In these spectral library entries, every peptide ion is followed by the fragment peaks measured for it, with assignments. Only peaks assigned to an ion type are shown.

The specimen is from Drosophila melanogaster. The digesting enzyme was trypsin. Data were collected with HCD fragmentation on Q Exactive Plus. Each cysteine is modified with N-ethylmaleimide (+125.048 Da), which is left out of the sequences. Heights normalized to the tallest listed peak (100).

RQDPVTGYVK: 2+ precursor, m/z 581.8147
84.045 [18] [immonium Q-NH3]
84.082 [40] [immonium K-NH3]
101.072 [27] [immonium Q]
129.103 [62] [y1-H2O]
130.087 [37] [y1-NH3]
136.076 [66] [immonium Y]
147.113 [100] [y1]
246.182 [31] [y2]
368.691 [13] [b7-H2O^2+]
400.194 [68] [b3]
466.266 [7] [y4]
567.315 [8] [y5]
572.811 [9] [parent-H2O^2+]
573.304 [19] [parent-NH3^2+]
754.386 [29] [b7]
763.435 [41] [y7]
917.448 [40] [b8]
988.521 [12] [a9]
1016.516 [32] [b9]
Confidence: confident

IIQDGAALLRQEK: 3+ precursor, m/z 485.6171
101.071 [14] [immonium Q]
102.056 [7] [immonium E]
129.103 [28] [y1-H2O]
130.087 [11] [y1-NH3]
147.113 [19] [y1]
199.181 [100] [a2]
227.176 [25] [b2]
244.093 [10] [int(DGA)]
258.145 [4] [y2-H2O]
315.130 [3] [int(DGAA)]
429.265 [5] [y7^2+]
493.293 [28] [y9^2+]
550.807 [32] [y10^2+]
560.316 [5] [y4]
605.831 [34] [y11-H2O^2+]
606.325 [73] [y11-NH3^2+]
614.836 [76] [y11^2+]
671.379 [30] [y12^2+]
673.400 [9] [y5]
786.485 [10] [y6]
857.521 [9] [y7]
985.580 [9] [y9]
1100.604 [5] [y10]
Confidence: confident

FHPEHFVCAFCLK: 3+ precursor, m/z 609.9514
129.103 [32] [y1-H2O]
130.086 [10] [y1-NH3]
147.113 [24] [y1]
257.140 [29] [a2]
260.197 [9] [y2]
285.135 [100] [b2]
324.649 [10] [b5^2+]
364.162 [17] [int(HPE)]
398.184 [9] [b6^2+]
488.253 [12] [y3]
560.926 [9] [y12^3+]
648.288 [21] [b5]
659.311 [33] [y9^2+]
706.361 [9] [y5]
772.358 [67] [y11^2+]
934.415 [34] [y6]
1033.484 [21] [y7]
1180.555 [21] [y8]
Confidence: confident